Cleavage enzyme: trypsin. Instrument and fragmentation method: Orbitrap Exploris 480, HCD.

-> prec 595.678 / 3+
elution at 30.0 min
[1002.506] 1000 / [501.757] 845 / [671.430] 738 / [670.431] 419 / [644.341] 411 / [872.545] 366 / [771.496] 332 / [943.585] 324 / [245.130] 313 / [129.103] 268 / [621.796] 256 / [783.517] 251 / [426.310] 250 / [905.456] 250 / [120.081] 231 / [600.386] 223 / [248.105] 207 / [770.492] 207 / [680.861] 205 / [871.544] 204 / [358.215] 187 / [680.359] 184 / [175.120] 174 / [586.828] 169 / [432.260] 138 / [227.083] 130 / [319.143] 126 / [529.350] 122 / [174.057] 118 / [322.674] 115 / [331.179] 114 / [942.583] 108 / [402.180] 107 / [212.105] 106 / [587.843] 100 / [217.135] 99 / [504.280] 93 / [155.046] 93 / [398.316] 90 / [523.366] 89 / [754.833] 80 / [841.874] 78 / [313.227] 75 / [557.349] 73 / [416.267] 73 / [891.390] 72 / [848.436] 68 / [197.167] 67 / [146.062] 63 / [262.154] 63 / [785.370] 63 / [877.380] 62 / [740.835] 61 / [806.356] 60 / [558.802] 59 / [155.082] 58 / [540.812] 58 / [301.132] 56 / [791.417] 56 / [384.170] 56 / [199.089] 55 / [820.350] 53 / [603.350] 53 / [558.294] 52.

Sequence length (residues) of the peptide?
The peptide has 16 residues.

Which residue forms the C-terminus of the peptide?
R, that is, arginine.

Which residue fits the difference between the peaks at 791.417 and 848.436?
The difference is 57.019, which corresponds to glycine (G), residue mass 57.021.

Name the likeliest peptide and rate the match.
KALIPFLPGGFPDKER - 99%

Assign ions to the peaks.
{"120.08": "imm(F)", "155.08": "internal-PG", "175.12": "y1+", "212.11": "internal-PGG", "217.14": "internal-PF-CO", "245.13": "internal-PF", "313.23": "b3+", "322.67": "y5++", "358.22": "internal-IPF", "398.32": "a4+", "426.31": "b4+", "432.26": "y3+", "501.76": "y9++", "523.37": "b5+", "558.29": "y10++", "644.34": "y5+", "670.43": "b6+", "680.36": "y12++", "680.86": "y12++ isotope", "783.52": "b7+", "791.42": "y6+", "848.44": "y7+", "905.46": "y8+", "1002.51": "y9+"}

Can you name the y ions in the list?
y1, y3, y5, y6, y7, y8, y9, y10 and y12.